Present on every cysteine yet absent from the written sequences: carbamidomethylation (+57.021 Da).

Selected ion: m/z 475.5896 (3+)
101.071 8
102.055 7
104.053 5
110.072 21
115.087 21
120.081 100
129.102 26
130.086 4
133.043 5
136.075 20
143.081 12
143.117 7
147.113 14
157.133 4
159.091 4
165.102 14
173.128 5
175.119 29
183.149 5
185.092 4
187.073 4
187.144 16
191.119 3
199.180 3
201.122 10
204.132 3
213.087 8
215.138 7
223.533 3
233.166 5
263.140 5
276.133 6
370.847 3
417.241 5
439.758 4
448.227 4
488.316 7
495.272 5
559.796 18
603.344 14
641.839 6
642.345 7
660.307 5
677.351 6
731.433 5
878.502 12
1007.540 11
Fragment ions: y1+ (175.119); y4+ (488.316); y5+ (603.344); y6+ (731.433); y7+ (878.502); y7++ (439.758); y8+ (1007.540); y10++ (641.839); y11++ (677.351); b2+ (143.081); y8-H2O++ (495.272); y9-NH3++ (559.796); a2+ (115.087); SL-CO internal (173.128); SL internal (201.122); FQ internal (276.133); imm Q (101.071); imm E (102.055); imm F (120.081); y10++ 13C (642.345)
ID: AAFQEFKDSLLR (confidence 99%)
Modifications: none
Chemical formula: C65H101N17O19
Calculated mass: 1423.7460 Da
Share of listed intensity explained: 59%

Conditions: The sample is from Toxoplasma gondii GT1. Digested with trypsin. MS instrument: Q Exactive Plus.